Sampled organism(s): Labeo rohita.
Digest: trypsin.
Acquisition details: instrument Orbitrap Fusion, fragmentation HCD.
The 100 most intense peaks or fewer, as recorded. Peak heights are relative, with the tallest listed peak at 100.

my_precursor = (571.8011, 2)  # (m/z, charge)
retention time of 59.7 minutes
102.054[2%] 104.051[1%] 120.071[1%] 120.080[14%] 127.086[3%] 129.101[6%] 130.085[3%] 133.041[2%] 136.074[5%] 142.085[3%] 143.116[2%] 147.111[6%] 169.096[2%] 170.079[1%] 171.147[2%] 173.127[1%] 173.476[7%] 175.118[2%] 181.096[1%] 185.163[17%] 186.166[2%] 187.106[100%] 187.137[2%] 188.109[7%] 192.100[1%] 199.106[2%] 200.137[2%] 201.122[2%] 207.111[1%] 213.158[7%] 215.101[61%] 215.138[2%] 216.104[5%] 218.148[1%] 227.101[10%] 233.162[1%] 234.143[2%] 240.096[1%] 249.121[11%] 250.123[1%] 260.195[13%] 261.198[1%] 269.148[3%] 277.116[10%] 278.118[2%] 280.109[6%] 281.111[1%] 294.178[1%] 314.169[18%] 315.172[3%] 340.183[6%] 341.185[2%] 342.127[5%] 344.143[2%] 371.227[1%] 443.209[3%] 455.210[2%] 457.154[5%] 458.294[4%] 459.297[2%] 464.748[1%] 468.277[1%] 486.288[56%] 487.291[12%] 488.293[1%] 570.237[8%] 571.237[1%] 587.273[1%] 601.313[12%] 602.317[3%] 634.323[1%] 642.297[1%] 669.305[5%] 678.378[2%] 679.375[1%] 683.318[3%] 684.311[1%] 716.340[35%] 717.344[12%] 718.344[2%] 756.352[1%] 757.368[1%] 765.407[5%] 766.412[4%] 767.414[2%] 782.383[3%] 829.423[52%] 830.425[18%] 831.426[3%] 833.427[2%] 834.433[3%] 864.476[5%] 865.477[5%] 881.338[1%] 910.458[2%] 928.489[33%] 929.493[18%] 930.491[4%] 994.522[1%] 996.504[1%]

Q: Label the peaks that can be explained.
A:
ion	m/z
y1 +K	147.111
y2 +I	260.195
y4 +PE	486.288
y5 +D	601.313
y6 +D	716.340
y7 +L	829.423
y8 +V	928.489
y8(2+)	464.748
b2 +DV	215.101
b3 +V	314.169
y1-H2O	129.101
y1-NH3	130.085
y3-H2O	371.227
y4-H2O	468.277
a2	187.106
internal VL-CO	185.163
internal PE-CO	199.106
internal VL	213.158
internal PE	227.101
internal PEI	340.183
internal DPE	342.127
internal LDD	344.143
internal VLDD	443.209
internal DPEI	455.210
internal DDPE	457.154
imm(E)	102.054
internal VL-CO iso1	186.166
a2 iso1	188.109
b2 iso1	216.104
y2 iso1	261.198
b3 iso1	315.172
internal PEI iso1	341.185
y4 iso1	487.291
y4 iso2	488.293
y5 iso1	602.317
y6 iso1	717.344
y6 iso2	718.344
y7 iso1	830.425
y7 iso2	831.426
y8 iso1	929.493
y8 iso2	930.491

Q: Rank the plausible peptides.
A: DVVLDDPEIK
Reliability: 99%
Probably co-isolated: FEVSGYPTIK, charge 2, m/z 570.80; its peaks: b2 277.116, y4 458.294, y6 678.378, y7 765.407, y8 864.476